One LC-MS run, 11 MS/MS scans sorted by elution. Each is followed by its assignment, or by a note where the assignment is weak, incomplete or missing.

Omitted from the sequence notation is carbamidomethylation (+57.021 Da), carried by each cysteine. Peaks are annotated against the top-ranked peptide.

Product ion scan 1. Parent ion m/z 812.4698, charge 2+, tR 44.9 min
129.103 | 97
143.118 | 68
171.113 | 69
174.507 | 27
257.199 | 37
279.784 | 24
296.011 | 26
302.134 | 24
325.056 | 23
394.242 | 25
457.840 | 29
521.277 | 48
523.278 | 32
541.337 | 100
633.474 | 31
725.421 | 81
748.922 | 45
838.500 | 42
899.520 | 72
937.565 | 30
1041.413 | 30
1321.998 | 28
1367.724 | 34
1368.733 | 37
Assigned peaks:
y5: 541.337
y7 +PS: 725.421
y8 +L: 838.500
y9 +V: 937.565
y13: 1367.724
b2 +KK: 257.199
b8: 899.520
y1-18: 129.103
int(TEA): 302.134
y13 13C: 1368.733
Peptide call: KKTEAEVLPSPPTVK - probable
Precursor error: +0.4 ppm; Bond coverage: 5 of 14; Observed mass: 1622.925 Da

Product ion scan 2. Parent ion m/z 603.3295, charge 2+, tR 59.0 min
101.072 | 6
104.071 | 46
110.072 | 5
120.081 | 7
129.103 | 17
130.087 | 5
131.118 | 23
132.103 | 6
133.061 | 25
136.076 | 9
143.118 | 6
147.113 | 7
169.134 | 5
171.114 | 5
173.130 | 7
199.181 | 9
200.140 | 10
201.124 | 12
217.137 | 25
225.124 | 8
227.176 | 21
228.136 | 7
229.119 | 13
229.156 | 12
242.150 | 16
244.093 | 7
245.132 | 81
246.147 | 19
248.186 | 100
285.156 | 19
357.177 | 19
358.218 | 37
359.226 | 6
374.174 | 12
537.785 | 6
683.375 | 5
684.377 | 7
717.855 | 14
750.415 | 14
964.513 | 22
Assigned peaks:
y1 +K: 147.113
y7: 750.415
y9 +DV: 964.513
b2 +LQ: 242.150
b3 +D: 357.177
y1-18: 129.103
y1-17: 130.087
y2-18: 200.140
y2-17: 201.124
y10-18^2: 537.785
b2-17: 225.124
Q immonium: 101.072
F immonium: 120.081
Peptide call: LQDVGNTFLAK - probable
Precursor error: -0.6 ppm; Bond coverage: 4 of 10; Observed mass: 1204.644 Da

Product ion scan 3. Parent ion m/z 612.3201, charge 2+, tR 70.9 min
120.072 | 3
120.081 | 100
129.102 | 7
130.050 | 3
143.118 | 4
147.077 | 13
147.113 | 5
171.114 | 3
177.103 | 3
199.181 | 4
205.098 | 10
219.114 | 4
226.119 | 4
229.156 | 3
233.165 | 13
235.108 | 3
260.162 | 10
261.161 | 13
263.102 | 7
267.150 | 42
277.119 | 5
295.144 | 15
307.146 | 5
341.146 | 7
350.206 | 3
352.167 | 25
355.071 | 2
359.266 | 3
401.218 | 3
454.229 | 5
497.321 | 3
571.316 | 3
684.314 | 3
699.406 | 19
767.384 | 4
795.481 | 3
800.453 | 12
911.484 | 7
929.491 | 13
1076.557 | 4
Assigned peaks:
y1 +K: 147.113
y3 +IV: 359.266
y6 +PQD: 699.406
y6^2: 350.206
y7 +T: 800.453
y8 +E: 929.491
y9 +F: 1076.557
b2 +FF: 295.144
y1-18: 129.102
y2-17: 229.156
y8-18: 911.484
a2: 267.150
int(PQ): 226.119
int(FE): 277.119
int(PQD): 341.146
int(PQDI): 454.229
F immonium: 120.081
Peptide call: FFETPQDIVK - secure
Precursor error: +1.8 ppm; Bond coverage: 6 of 9; Protein's organism: Marchantia polymorpha; Observed mass: 1222.626 Da

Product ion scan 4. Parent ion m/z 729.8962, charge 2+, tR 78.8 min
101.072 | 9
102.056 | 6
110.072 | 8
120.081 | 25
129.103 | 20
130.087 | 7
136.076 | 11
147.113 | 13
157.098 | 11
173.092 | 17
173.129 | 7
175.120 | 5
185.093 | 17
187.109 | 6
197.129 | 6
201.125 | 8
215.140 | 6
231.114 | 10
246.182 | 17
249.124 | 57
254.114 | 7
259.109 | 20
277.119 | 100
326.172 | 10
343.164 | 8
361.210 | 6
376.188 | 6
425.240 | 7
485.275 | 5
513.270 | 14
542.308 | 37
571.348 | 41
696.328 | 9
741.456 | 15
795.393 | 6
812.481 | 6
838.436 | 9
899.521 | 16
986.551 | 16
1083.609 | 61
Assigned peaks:
y1 +K: 147.113
y2 +V: 246.182
y3 +D: 361.210
y5 +PI: 571.348
y7 +GL: 741.456
y9 +SA: 899.521
y10 +S: 986.551
y11 +P: 1083.609
y11^2: 542.308
b2 +EF: 277.119
b3 +V: 376.188
y1-18: 129.103
y1-17: 130.087
b2-18: 259.109
a1: 102.056
a2: 249.124
int(PS-28): 157.098
int(PS): 185.093
int(VP): 197.129
int(PID): 326.172
int(PSSA): 343.164
int(PIDV): 425.240
int(PSSAGL): 513.270
F immonium: 120.081
Peptide call: EFVPSSAGLPIDVK - secure
Precursor error: +0.9 ppm; Bond coverage: 9 of 13; Observed mass: 1457.778 Da

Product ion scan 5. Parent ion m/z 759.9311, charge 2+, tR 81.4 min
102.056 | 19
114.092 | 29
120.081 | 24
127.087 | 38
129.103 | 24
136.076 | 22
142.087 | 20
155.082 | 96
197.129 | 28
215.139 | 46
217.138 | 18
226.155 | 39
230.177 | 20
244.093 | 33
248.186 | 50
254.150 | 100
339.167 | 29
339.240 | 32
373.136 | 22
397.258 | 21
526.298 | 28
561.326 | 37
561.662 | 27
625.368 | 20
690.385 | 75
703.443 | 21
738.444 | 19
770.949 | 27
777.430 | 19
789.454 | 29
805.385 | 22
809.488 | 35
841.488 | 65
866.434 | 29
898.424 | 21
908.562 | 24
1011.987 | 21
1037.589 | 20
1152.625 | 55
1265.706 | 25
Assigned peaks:
y3 +HLK: 397.258
y4 +E: 526.298
y5 +V: 625.368
y6 +L: 738.444
y7 +A: 809.488
y8 +V: 908.562
y9 +E: 1037.589
y10 +D: 1152.625
y11 +I: 1265.706
b2 +GP: 155.082
b3 +V: 254.150
y1-18: 129.103
a2: 127.087
a3: 226.155
E immonium: 102.056
Peptide call: GPVIDEVALVEHLK - secure
Precursor error: +1.5 ppm; Bond coverage: 10 of 13; Protein's organism: Marchantia polymorpha; Observed mass: 1517.848 Da

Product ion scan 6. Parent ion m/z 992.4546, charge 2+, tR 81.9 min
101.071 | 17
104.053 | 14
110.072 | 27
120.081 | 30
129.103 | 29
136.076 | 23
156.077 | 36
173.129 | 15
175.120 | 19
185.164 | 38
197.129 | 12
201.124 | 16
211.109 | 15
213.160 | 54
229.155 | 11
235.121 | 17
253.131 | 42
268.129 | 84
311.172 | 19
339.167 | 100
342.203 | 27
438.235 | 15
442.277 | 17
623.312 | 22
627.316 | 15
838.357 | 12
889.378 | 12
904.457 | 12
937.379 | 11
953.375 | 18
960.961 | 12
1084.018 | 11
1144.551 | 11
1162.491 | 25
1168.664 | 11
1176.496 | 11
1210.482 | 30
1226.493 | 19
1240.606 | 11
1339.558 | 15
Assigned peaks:
y1 +R: 175.120
y6: 838.357
y7 +D: 953.375
y9 +CI: 1226.493
b2 +VL: 213.160
b3 +E: 342.203
y7-64: 889.378
y9-64: 1162.491
b6-18: 627.316
a2: 185.164
M immonium: 104.053
Peptide call: VLEATMICIDNSEWM(+15.99)R - probable
Precursor error: +2.3 ppm; Bond coverage: 6 of 15; Protein's organism: Marchantia polymorpha; Observed mass: 1982.895 Da

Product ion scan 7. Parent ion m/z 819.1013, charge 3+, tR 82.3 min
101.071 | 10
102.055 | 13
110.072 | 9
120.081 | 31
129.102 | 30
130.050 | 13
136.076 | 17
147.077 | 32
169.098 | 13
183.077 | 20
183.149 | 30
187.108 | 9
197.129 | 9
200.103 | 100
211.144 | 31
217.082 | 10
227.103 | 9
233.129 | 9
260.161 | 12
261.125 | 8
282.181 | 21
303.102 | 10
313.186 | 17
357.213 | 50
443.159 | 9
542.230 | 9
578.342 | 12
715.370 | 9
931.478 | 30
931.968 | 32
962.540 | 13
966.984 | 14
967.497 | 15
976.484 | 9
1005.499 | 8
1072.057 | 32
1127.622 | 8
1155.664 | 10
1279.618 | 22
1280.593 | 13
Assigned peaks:
y17^2: 931.478
y18^2 +A: 966.984
y20^2 +PL: 1072.057
b2 +AQ: 200.103
b3 +L: 313.186
y1-18: 129.102
b2-17: 183.077
int(PLA): 282.181
Q immonium: 101.071
E immonium: 102.055
F immonium: 120.081
Peptide call: AQLPLAPEFVSSLSSQENGQKPK - uncertain
Observed mass: 2454.282 Da

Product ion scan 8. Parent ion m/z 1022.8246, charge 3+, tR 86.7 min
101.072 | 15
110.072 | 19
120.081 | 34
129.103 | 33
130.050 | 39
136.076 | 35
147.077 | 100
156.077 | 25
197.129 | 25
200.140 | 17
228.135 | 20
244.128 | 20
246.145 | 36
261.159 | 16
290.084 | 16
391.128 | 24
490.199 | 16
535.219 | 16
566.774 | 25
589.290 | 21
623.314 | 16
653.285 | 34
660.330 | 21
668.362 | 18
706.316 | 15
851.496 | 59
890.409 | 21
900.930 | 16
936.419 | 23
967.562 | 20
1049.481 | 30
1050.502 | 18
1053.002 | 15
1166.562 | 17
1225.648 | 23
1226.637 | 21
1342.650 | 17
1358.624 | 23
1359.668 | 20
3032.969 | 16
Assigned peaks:
y2 +NK: 261.159
y6: 589.290
y7 +A: 660.330
y9 +ET: 890.409
y11^2 +LE: 566.774
y13 +PE: 1358.624
b6: 653.285
b8 +PW: 936.419
b9 +L: 1049.481
y1-18: 129.103
y2-17: 244.128
y25-17^2: 1342.650
b11-18^2: 623.314
H immonium: 110.072
Peptide call: HLDATDPWLTLTETNPELEETAGGVDNK - probable
Precursor error: +1.8 ppm; Bond coverage: 9 of 27; Observed mass: 3065.452 Da

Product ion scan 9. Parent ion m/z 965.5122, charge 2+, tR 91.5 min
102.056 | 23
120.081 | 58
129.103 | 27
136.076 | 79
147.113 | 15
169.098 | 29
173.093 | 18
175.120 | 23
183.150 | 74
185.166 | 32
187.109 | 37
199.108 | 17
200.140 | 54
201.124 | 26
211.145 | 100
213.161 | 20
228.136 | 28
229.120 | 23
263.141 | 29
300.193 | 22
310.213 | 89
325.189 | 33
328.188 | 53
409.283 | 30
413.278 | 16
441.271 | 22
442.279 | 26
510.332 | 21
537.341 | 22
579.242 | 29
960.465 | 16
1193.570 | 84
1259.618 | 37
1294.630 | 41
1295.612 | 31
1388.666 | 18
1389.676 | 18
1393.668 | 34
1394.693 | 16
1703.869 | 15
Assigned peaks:
y1 +K: 147.113
y10: 1193.570
y11 +T: 1294.630
y12 +V: 1393.668
b2 +NL: 228.136
b3 +P: 325.189
b5 +IV: 537.341
y1-18: 129.103
a2: 200.140
int(VVT): 300.193
int(PIV): 310.213
int(PIVV): 409.283
int(IVVT): 413.278
int(PIVVT): 510.332
E immonium: 102.056
F immonium: 120.081
Peptide call: NLPIVVTPSQLEEEFSK - probable
Precursor error: +0.2 ppm; Bond coverage: 6 of 16; Protein's organism: Marchantia polymorpha; Observed mass: 1929.010 Da

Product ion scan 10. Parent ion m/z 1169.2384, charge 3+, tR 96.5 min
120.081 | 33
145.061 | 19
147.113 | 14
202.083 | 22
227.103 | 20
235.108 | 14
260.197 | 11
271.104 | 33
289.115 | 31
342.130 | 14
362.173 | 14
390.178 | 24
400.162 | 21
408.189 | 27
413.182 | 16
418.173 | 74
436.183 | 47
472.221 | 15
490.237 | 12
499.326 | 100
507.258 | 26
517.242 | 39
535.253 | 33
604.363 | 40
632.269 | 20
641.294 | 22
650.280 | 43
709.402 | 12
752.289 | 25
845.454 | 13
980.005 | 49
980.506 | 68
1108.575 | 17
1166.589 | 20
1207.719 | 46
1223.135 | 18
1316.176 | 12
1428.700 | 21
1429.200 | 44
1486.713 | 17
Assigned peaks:
y1 +K: 147.113
y2 +L: 260.197
y5 +PAA: 499.326
y12: 1207.719
y12^2: 604.363
y16^2: 845.454
y19^2 +PGD: 980.005
y22^2 +GSL: 1108.575
b2 +SG: 145.061
b3 +G: 202.083
b4 +S: 289.115
b5 +F: 436.183
b6 +V: 535.253
b7 +D: 650.280
b4-18: 271.104
b5-18: 418.173
b6-18: 517.242
b7-18: 632.269
a5: 408.189
a6: 507.258
int(PE): 227.103
int(SF): 235.108
int(DPE): 342.130
int(FVD): 362.173
int(PEW): 413.182
int(WLDG): 472.221
int(PEWLD): 641.294
F immonium: 120.081
y19^2 13C: 980.506
Peptide call: SGGSFVDPEWLDGSLPGDYGFDPLGLGRDPAALK - probable
Precursor error: +2.7 ppm; Bond coverage: 13 of 33; Protein's organism: Marchantia polymorpha; Observed mass: 3504.693 Da

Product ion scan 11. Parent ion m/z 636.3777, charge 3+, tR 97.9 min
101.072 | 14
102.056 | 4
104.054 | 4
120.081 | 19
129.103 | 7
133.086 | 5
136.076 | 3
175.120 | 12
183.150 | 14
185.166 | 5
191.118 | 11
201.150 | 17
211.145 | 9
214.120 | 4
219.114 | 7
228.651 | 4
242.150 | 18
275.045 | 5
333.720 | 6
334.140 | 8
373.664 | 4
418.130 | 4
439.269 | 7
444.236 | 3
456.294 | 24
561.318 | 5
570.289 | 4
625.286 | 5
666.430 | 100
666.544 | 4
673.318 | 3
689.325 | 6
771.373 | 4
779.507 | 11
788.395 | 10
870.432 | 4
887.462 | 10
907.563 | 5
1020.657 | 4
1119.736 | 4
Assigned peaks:
y1 +R: 175.120
y4 +PAL: 456.294
y4^2: 228.651
y6 +PL: 666.430
y6^2: 333.720
y7 +I: 779.507
y8 +Q: 907.563
y9 +I: 1020.657
y10 +V: 1119.736
b2 +AF: 219.114
b3 +D: 334.140
b6 +LQN: 689.325
b7 +V: 788.395
b8 +V: 887.462
y4-17: 439.269
b7-17: 771.373
b8-17: 870.432
a2: 191.118
int(IP-28): 183.150
int(IP): 211.145
int(NV): 214.120
int(LQ): 242.150
Q immonium: 101.072
F immonium: 120.081
Peptide call: AFDLQNVVIQIPLPALR - secure
Precursor error: +3.8 ppm; Bond coverage: 10 of 16; Observed mass: 1906.111 Da

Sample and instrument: Organism of origin: Marchantia polymorpha. Streptavidin or Myc-Trap pulldown, on-bead trypsin digestion, stage-tip desalting; nanoLC C18 (EASY-nLC) coupled to Q Exactive (Plus), DDA Top10/Top15 HCD. Digest: trypsin. Data were collected with HCD fragmentation on Q Exactive.